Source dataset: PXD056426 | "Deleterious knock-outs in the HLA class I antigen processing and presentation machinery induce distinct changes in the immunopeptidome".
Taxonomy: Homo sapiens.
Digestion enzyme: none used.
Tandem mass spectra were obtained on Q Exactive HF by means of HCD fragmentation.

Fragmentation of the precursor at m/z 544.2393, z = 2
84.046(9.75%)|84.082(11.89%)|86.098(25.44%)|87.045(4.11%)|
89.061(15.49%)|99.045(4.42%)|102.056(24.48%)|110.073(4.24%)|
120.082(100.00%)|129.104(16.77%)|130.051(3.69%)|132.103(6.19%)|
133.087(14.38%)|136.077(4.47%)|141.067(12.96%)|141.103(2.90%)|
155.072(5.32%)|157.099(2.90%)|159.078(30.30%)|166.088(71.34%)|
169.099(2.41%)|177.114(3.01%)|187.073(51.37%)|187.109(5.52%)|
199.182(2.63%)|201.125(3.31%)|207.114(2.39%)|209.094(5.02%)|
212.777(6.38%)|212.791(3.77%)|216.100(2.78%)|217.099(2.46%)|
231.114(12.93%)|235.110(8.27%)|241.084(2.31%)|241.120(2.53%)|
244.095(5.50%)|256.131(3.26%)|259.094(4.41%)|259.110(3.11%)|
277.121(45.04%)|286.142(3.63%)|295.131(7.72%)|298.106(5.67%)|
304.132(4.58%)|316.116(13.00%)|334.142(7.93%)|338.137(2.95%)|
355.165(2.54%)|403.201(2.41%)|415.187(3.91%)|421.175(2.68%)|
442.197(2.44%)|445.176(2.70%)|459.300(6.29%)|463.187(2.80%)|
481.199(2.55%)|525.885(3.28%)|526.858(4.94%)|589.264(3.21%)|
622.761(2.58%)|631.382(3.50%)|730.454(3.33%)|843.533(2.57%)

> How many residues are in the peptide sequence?
Peptide length = 10 residues.

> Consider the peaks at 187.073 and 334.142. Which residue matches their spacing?
The interval measures 147.069 and matches phenylalanine (F), residue mass 147.068.

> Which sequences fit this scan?
1. GEFSSVGEEF (99%)

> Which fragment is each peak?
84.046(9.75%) imm E-H2O|84.082(11.89%) none|86.098(25.44%) none|87.045(4.11%) none|
89.061(15.49%) none|99.045(4.42%) none|102.056(24.48%) imm E|110.073(4.24%) none|
120.082(100.00%) imm F|129.104(16.77%) int VG-CO|130.051(3.69%) none|132.103(6.19%) none|
133.087(14.38%) none|136.077(4.47%) none|141.067(12.96%) none|141.103(2.90%) none|
155.072(5.32%) none|157.099(2.90%) int VG|159.078(30.30%) a2|166.088(71.34%) y1|
169.099(2.41%) int SV-H2O|177.114(3.01%) none|187.073(51.37%) b2|187.109(5.52%) int SV|
199.182(2.63%) none|201.125(3.31%) none|207.114(2.39%) int FS-CO|209.094(5.02%) none|
212.777(6.38%) none|212.791(3.77%) none|216.100(2.78%) none|217.099(2.46%) int FS-H2O|
231.114(12.93%) none|235.110(8.27%) int FS|241.084(2.31%) int EE-H2O|241.120(2.53%) none|
244.095(5.50%) none|256.131(3.26%) none|259.094(4.41%) int EE|259.110(3.11%) none|
277.121(45.04%) y2-H2O|286.142(3.63%) int VGE|295.131(7.72%) y2|298.106(5.67%) int GEE-H2O|
304.132(4.58%) none|316.116(13.00%) int GEE|334.142(7.93%) b3|338.137(2.95%) none|
355.165(2.54%) none|403.201(2.41%) none|415.187(3.91%) int VGEE|421.175(2.68%) b4|
442.197(2.44%) none|445.176(2.70%) none|459.300(6.29%) none|463.187(2.80%) y4-H2O|
481.199(2.55%) y4|525.885(3.28%) none|526.858(4.94%) none|589.264(3.21%) b6-H2O|
622.761(2.58%) none|631.382(3.50%) none|730.454(3.33%) none|843.533(2.57%) none

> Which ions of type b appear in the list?
b2, b3 and b4.

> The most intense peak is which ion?
That's imm F at m/z 120.082, in other words the immonium ion of phenylalanine.

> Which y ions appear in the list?
y1, y2 and y4.

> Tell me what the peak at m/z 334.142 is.
Ion: b3. m/z: 334.142. Corresponds to the first 3 residues (GEF), charge 1+.